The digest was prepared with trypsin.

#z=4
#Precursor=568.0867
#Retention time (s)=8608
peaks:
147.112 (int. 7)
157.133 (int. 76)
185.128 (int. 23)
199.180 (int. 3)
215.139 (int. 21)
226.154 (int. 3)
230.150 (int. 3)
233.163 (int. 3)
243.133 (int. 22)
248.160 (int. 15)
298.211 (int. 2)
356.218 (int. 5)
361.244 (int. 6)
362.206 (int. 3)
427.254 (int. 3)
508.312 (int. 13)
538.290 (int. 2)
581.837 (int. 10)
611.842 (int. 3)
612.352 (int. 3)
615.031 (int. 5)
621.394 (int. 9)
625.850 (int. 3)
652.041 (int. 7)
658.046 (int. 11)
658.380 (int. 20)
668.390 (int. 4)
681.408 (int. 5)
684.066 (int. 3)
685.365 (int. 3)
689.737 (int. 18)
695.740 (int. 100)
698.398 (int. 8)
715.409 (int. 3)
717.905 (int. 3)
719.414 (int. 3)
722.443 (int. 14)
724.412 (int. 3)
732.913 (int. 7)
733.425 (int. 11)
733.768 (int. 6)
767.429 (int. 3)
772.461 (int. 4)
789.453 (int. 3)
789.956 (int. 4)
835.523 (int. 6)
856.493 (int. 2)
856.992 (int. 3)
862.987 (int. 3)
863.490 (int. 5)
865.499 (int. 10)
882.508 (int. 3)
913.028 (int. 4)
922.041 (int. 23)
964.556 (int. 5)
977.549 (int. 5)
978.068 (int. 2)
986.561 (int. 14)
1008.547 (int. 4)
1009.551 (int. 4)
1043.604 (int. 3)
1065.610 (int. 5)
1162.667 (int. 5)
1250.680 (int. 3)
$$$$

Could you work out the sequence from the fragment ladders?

The neutral mass is 2268.318 Da for the 4+ precursor at m/z 568.0867.

Here is the y series, read from the C-terminus and starting from water plus a proton (19.018):
y1 147.112: +128.094 = K
y2 248.160: +101.048 = T
y3 361.244: +113.084 = L/I
y4 508.312: +147.068 = F
y5 621.394: +113.082 = L/I
y6 722.443: +101.049 = T
y7 835.523: +113.080 = L/I
y8 964.556: +129.033 = E
y9 1065.610: +101.054 = T
y10 1162.667: +97.057 = P
The gap from the last y ion to the whole peptide (MH+) is 1106.66, which corresponds to an unassigned stretch

b ladder (N-terminus first), start = proton (1.007):
b2 185.128: +184.121 = perhaps A + L/I (order unknown)
b3 298.211: +113.083 = L/I
b4 427.254: +129.043 = E
b 882.508: +455.254 = an unassigned stretch

Between the cleavages of b 882.508 and y 1162.667, by the precursor mass: 225.16 = perhaps K + P (order unknown)

Putting the steps together: <gap 184.121>LE<gap 455.254><gap 225.16>PTELTLFLTK. This is not a full sequence. Read L as L or I.

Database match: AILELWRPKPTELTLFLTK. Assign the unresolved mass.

184.121 Da is AI, whose residues add up to 184.121.
455.254 Da is LWR, whose residues add up to 455.264.
225.16 Da is PK, whose residues add up to 225.148.
Peptide mass: 2268.325 Da (calculated).

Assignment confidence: 99%
Peaks accounted for: 147.11 (y_1), 157.13 (a_2), 185.13 (b_2), 215.14 (int LT), 226.15 (int PK), 230.15 (y_2-18), 243.13 (int LE), 248.16 (y_2), 298.21 (b_3), 356.22 (int ILE), 361.24 (y_3), 362.21 (int TLF), 427.25 (b_4), 508.31 (y_4), 581.84 (y_10^2+), 615.03 (y_15^3+), 621.39 (y_5), 658.05 (y_16^3+), 658.38 (y_16^3+ isotope), 695.74 (y_17^3+), 717.91 (b_12^2+), 722.44 (y_6), 733.43 (y_18^3+), 772.46 (y_13^2+), 835.52 (y_7), 856.49 (y_14-18^2+), 856.99 (y_14-17^2+), 865.50 (y_14^2+), 882.51 (b_7), 913.03 (y_15-18^2+), 922.04 (y_15^2+), 964.56 (y_8), 977.55 (y_16-18^2+), 986.56 (y_16^2+), 1065.61 (y_9), 1162.67 (y_10)